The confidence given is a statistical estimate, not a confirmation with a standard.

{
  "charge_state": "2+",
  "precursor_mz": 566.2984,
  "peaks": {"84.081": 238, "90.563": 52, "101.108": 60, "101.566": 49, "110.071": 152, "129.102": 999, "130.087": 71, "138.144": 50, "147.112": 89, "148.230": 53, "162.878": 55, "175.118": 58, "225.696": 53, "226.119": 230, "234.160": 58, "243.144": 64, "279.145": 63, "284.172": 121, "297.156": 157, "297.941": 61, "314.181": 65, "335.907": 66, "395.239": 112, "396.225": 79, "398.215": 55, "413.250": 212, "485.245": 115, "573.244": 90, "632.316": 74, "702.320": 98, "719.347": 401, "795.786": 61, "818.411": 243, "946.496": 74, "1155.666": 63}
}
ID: ANKVSFSNHK, 0.99
Molecular formula: C49H78N16O15 | Share of listed intensity explained: 77% | Neutral mass: 1130.582 Da
Marked peaks: immonium K-NH3 = 84.081; immonium K = 101.108; immonium H = 110.071; y1-H2O = 129.102; y1-NH3 = 130.087; y1 = 147.112; NK internal = 243.144; y2 = 284.172; b3-NH3 = 297.156; b3 = 314.181; b4-H2O = 395.239; b4-NH3 = 396.225; y3 = 398.215; b4 = 413.250; y4 = 485.245; y5 = 632.316; y6-NH3 = 702.320; y6 = 719.347; y7 = 818.411; y8 = 946.496

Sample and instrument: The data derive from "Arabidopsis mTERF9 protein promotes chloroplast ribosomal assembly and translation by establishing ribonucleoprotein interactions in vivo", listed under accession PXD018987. The biological source of the sample is Arabidopsis thaliana. Digestion: trypsin. Which instrument? Q Exactive.